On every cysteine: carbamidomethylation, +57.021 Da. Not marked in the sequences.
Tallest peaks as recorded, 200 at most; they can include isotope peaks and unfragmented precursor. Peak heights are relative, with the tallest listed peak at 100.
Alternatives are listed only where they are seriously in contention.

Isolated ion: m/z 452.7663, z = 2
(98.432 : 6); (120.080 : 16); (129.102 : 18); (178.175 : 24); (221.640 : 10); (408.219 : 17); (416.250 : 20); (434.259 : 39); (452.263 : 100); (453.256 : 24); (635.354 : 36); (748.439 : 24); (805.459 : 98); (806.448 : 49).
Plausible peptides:
#1 VGLNLFNK (99%)
Chemical formula: C42H69N11O11
Monoisotopic mass: 903.5178 Da
Protein match: RE02556p (Iqsec, Q5U159)
Species: Drosophila melanogaster
Precursor neutral mass: 903.518 Da
Marked peaks: 408.219 -> y3, 635.354 -> y5, 748.439 -> y6, 805.459 -> y7, 129.102 -> a2, 120.080 -> F immonium

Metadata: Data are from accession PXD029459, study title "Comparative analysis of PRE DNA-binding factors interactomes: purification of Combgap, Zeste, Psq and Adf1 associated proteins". organism=Drosophila melanogaster. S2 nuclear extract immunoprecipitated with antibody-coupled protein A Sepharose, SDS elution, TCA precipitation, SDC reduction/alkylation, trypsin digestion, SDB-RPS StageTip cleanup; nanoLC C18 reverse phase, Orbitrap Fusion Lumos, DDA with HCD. Digestion: trypsin. What were the spectra measured on? Orbitrap Fusion Lumos.